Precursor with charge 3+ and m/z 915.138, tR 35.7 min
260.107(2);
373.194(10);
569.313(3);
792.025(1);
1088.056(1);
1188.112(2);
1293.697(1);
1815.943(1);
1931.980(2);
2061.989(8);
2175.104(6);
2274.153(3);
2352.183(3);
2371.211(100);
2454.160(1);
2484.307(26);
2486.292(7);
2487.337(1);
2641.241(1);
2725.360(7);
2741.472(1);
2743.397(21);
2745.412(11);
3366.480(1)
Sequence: C(cam)VLPVLMDGIQSHPQKPFYTVGEK 0.90
PTMs: carbamidomethylation on C1
Molecular formula: C124H195N31O35S2
Calculated mass: 2742.3873 Da
Intensity explained: 82%
Bonds covered: 7 of 23
Protein: Complement component C7 (C7, P10643)
Protein positions: 631-654
Organism: Homo sapiens
Neutral mass: 2742.392 Da
Peptide ends: one end was not made by the enzyme
Matched peaks: 1293.697 = y11, 1815.943 = y16, 2061.989 = y18, 2175.104 = y19, 1088.056 = y19++, 2274.153 = y20, 2371.211 = y21, 2484.307 = y22, 260.107 = b2, 373.194 = b3, 569.313 = b5, 2743.397 = parent

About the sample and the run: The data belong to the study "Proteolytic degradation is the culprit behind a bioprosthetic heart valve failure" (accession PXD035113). Sample origin: Homo sapiens. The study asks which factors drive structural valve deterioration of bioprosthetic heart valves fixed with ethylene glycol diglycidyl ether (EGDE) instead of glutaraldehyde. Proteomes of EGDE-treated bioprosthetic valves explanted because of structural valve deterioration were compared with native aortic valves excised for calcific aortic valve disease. Digestion: trypsin. Measured on maXis.